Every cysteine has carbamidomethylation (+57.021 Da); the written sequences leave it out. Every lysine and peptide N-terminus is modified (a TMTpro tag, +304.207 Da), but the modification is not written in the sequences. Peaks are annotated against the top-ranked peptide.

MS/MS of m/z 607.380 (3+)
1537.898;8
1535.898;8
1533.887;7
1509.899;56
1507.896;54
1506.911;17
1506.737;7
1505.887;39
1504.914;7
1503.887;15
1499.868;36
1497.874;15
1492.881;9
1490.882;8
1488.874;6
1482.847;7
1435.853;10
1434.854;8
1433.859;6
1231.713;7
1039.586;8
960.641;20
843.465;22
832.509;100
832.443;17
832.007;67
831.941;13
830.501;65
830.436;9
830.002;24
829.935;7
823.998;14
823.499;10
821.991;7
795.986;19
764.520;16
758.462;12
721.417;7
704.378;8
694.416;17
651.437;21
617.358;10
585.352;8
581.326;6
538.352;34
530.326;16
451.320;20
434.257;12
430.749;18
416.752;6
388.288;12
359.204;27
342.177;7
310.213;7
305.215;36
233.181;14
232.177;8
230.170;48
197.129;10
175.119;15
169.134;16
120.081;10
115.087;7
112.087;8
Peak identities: y1 +K (451.32), y2 +S (538.35), y3 +L (651.44), y4 +L (764.52), y6 +PV (960.64), b2 +PQ (530.33), b3 +S (617.36), b5++ +SR (430.75), b8++ +PVL (585.35), b5-NH3 (843.47), b7-NH3 (1039.59), imm(R-NH3) (112.09), cleaved tag (305.22)
Likeliest peptide: PQSSRPVLLSK (0.99)
Share of listed intensity explained: 20%
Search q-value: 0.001
Measured neutral mass: 1819.118 Da
Order not shown by the fragments: P1-Q2, S4-R5, P6-V7

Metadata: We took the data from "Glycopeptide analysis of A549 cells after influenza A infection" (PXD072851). The sample: organism: Homo sapiens; influenza A virus; strain: A549; material: cells; fraction: F14. The digestion used trypsin. For these spectra the fragmentation method was HCD.